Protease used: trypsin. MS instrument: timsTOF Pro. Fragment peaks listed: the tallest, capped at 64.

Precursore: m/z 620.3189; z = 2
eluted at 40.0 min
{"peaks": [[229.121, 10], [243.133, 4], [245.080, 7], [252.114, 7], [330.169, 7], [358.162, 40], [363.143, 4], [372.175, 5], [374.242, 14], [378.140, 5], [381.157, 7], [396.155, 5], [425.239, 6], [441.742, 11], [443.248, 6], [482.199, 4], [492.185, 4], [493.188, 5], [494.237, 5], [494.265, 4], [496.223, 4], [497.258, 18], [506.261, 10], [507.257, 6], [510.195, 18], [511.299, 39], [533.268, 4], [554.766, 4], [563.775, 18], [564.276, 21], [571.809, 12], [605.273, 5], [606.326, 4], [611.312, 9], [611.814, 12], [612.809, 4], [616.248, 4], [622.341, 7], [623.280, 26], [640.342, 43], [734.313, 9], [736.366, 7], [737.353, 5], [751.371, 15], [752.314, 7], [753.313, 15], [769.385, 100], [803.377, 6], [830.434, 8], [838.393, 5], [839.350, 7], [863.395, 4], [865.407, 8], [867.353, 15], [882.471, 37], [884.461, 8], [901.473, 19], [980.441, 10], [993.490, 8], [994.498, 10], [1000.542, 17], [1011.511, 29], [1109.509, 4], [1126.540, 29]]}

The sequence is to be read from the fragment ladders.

Precursor m/z 620.3189, charge 2+, neutral mass 1238.623 Da.

Series: y; read from: C-terminus; start: water plus a proton (19.018):
y? 374.242: +355.224 = residues left unassigned
y? 511.299: +137.057 = H
y? 640.342: +129.043 = E
y? 769.385: +129.043 = E
y? 882.471: +113.086 = L/I
y? 1011.511: +129.040 = E
y? 1126.540: +115.029 = D
From the last y ion up to MH+: 113.09 = L/I

b ions: N-terminus first, starting mass one proton (1.007):
b2 229.121: +228.114 = a gap that may be D + L/I, or E + V (this step gives no order)
b3 358.162: +129.041 = E
b? 980.441: +622.279 = residues left unassigned
(MH+ - H2O) less the final b ion: 241.18 = a gap that may be K + L/I (this step gives no order)

The complement of y 374.242 lies 114.05 from b 980.441: N

Result: LDELEEHN[241.18 Da], incomplete where a mass is shown. L = Leu or Ile.

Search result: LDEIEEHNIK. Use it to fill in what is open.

The gap of 241.18 is IK, calculated 241.179.
Peptide mass: 1238.614 Da (calculated).

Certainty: 99%
What each peak is: b2 = 229.121; internal EI = 243.133; a3 = 330.169; b3 = 358.162; internal EIE = 372.175; y3 = 374.242; internal EEH-H2O = 378.140; internal EEH = 396.155; y7(2+) = 441.742; internal EHNI = 494.237; y8-H2O(2+) = 497.258; y8(2+) = 506.261; internal EEHN = 510.195; y4 = 511.299; y9-H2O(2+) = 554.766; y9(2+) = 563.775; y9(2+) isotope = 564.276; precursor-H2O(2+) = 611.312; precursor-H2O(2+) isotope = 611.814; y5-H2O = 622.341; y5 = 640.342; y6-H2O = 751.371; y6 = 769.385; y7 = 882.471; b8 = 980.441; y8-H2O = 993.490; y8-NH3 = 994.498; y8 = 1011.511; y9-NH3 = 1109.509; y9 = 1126.540